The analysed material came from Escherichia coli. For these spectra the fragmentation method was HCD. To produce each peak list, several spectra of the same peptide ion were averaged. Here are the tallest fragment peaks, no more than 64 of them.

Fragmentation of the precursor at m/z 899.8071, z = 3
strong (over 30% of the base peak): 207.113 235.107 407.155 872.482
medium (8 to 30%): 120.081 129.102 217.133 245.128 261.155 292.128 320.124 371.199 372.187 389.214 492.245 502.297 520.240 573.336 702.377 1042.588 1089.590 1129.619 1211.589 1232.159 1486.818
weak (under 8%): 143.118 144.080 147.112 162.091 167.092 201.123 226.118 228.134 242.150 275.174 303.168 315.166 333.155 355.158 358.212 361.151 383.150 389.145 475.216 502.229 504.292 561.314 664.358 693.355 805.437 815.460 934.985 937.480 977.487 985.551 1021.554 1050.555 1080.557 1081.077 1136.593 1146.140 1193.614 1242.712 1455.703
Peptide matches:
1. SFGDIPLVH(cam)GMPFISGIGIEALQNK (70%)
2. SFGDIPLVHGM(cam)PFISGIGIEALQNK (25%)
Protein match: PTS system galactitol-specific EIIB component (gatB, P37188); Position in protein: 63-87
Assigned peaks (first sequence): 207.11 a2, 872.48 y8, 407.16 b4, 235.11 b2, 1129.62 y11, 120.08 immonium F, 1089.59 y20++, 702.38 y6, 573.34 y5, 245.13 internal PF, 261.16 y2, 492.25 a5, 372.19 y3-NH3, 1042.59 y10, 371.20 y3-H2O, 389.21 y3, 502.30 y4, 1211.59 b11, 1486.82 y14, 320.12 internal FGD, 129.10 y1-H2O, 292.13 b3, 217.13 internal PF-CO, 520.24 b5, 1232.16 y23++, 561.31 internal PLVH(cam)G, 815.46 y7, 389.15 b4-H2O, 504.29 internal PLVH(cam), 934.99 y17++, 502.23 b5-H2O, 242.15 internal LQ, 358.21 internal PFI, 1455.70 b13, 201.12 internal IS, 1146.14 y21++, 383.15 internal H(cam)GM, 1242.71 y12, 315.17 internal SGIG, 1081.08 y20-NH3++, 228.13 internal GIG, 147.11 y1